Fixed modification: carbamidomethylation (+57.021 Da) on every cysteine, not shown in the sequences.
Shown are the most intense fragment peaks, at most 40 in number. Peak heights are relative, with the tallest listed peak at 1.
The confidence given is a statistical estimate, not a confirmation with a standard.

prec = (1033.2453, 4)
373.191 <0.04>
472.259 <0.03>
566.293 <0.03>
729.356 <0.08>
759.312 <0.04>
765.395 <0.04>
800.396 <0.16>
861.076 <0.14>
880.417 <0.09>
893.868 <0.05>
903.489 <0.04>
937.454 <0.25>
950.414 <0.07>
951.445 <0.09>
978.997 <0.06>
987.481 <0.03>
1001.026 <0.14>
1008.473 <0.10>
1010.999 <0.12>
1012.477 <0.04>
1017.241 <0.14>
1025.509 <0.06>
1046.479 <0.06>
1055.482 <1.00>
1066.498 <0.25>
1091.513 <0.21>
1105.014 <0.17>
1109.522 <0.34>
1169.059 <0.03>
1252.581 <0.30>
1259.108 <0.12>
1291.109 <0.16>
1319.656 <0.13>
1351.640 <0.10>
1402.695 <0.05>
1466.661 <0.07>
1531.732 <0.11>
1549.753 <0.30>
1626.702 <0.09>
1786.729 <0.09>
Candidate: VGIEQTHDAGTPITEPM[Oxidation]KVPLLCCDVWEHAYYLDR [0.99]
PTMs: oxidation on M17 | Share of listed intensity explained: 93% | Residues the ladder does not order: V1-H7, P12-I13, T14-E15, P16-M17, P20-L21, Y32-R35
Explained peaks:
ion	m/z
int(PM[Oxidation]K)	373.19
int(PM[Oxidation]KV)	472.26
y4	566.29
y5	729.36
int(PLLCCD)	759.31
b7	765.40
y6	800.40
y20+++	861.08
b8	880.42
y13++	893.87
y7	937.45
y14++	950.41
b9	951.45
b10	1008.47
b19++	1011.00
precursor-CH4SO++++	1017.24
y16-H2O++	1046.48
y16++	1055.48
y8	1066.50
b11-H2O	1091.51
y17++	1105.01
b11	1109.52
y18++	1169.06
y9	1252.58
y20-CH4SO++	1259.11
y20++	1291.11
b13	1319.66
y10	1351.64
b14-H2O	1402.70
y11	1466.66
b15-H2O	1531.73
b15	1549.75
y12	1626.70
y13	1786.73

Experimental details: Species listed for the study: Homo sapiens and Toxoplasma gondii RH. Recorded for this sample: strain: RH AP2XII-1 mAID / AP2XI-2 mAID; material: infected human foreskin fibroblast cells; genotype: AP2XII-1 and AP2XI-2 conditional double knockdown (auxin-inducible degron); treatment: indole-3-acetic acid (AP2 depletion); time: 48 h; medium: DMEM with 10% fetal bovine serum. Proteolytic enzyme: trypsin. Acquired on Q Exactive HF.